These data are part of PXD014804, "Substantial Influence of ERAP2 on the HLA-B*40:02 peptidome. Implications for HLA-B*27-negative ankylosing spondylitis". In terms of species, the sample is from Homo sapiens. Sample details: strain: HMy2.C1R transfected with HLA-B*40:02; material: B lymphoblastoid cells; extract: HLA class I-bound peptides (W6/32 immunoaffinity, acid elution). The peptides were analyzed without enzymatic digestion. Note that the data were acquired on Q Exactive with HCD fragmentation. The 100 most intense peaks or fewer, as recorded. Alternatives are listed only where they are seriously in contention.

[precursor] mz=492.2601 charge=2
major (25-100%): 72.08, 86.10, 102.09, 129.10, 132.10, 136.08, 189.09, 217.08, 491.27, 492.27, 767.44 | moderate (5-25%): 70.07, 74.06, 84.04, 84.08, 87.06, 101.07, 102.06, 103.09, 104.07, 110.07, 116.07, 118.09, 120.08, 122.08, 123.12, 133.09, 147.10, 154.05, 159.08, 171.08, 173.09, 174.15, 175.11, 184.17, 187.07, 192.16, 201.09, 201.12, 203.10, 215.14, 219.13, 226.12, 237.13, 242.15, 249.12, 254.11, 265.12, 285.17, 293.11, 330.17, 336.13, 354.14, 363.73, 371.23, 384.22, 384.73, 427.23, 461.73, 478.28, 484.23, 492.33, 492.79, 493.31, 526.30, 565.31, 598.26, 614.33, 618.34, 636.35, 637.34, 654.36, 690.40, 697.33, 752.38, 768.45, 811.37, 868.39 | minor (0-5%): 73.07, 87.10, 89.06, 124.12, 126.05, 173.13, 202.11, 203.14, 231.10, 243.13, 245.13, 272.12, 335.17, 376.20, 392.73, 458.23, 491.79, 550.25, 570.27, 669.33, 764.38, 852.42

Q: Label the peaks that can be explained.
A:
72.08 imm V
84.04 imm E-H2O
86.10 imm L/I
87.10 imm L/I isotope
101.07 imm Q
102.06 imm E
110.07 imm H
132.10 y1
189.09 a2
203.14 y2
217.08 b2
330.17 b3
384.22 y7++
427.23 y4
478.28 int(LQVH)
492.27 prec++
526.30 y5
636.35 y6-H2O
654.36 y6
767.44 y7
768.45 y7 isotope
852.42 b8

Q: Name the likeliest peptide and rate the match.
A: SELQVHSAL
Conf.: confident
Not ruled out: none
Likely interfering peptide: SEHPFVNGV, 2+, precursor 493.24. Ions: y1 118.09, y2 175.11, b3 354.14, b5 598.26, b7 811.37, b8 868.39